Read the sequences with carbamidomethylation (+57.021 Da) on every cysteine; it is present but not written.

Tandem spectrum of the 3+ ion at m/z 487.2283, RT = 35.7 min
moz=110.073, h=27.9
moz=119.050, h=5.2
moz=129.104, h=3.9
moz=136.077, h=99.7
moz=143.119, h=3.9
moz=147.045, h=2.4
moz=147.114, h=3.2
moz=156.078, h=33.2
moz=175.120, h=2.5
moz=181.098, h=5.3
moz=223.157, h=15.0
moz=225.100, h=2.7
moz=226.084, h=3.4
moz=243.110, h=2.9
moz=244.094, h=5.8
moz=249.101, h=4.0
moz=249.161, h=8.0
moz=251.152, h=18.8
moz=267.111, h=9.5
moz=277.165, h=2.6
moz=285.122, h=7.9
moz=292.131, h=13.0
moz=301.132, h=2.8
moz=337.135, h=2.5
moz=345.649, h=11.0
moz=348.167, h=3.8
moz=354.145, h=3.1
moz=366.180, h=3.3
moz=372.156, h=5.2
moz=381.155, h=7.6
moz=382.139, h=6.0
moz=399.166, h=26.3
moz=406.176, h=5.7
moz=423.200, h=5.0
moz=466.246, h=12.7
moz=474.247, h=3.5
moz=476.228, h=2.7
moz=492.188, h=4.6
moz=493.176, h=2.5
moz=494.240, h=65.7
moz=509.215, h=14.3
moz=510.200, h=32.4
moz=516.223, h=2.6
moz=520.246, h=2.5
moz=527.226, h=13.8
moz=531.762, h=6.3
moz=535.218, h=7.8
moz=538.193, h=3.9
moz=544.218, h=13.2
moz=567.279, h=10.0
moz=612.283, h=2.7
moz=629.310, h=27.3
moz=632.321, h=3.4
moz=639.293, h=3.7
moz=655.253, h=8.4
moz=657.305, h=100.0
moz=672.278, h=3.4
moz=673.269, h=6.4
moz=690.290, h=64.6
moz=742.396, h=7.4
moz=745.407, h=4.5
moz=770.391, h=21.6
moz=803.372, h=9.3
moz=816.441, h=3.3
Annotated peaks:
y1 156.078
y2 285.122
y3 399.166
y4 527.226
y5 690.290
y5^2 345.649
y6 803.372
b2 251.152
b3 366.180
b4 423.200
b5 494.240
b6 657.305
b7 770.391
y2-18 267.111
y3-18 381.155
y3-17 382.139
y4-18 509.215
y4-17 510.200
y5-18 672.278
y5-17 673.269
y5-17^2 337.135
b3-18 348.167
b5-18 476.228
b6-18 639.293
a2 223.157
a5 466.246
a6 629.310
a7 742.396
int. NE-18 226.084
int. QN 243.110
int. NE 244.094
int. YQ 292.131
int. QNE-18 354.145
int. QNE 372.156
int. YQN 406.176
int. YQNE 535.218
immonium H 110.073
immonium Y 136.077
Ranking: {"HIDGAYIYQNEH": "firm, 99%"}
Chemical formula: C65H90N18O21; Theoretical neutral mass: 1458.6528 Da; Error: +7.0 ppm; Protein match: Aldo-keto reductase family 1 member D1 (AKR1D1, P51857); Organism: Homo sapiens; Neutral mass: 1458.663 Da; Stretches of unproven order: H1-I2

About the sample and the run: This sample is of Homo sapiens origin. Peptides were fragmented with HCD.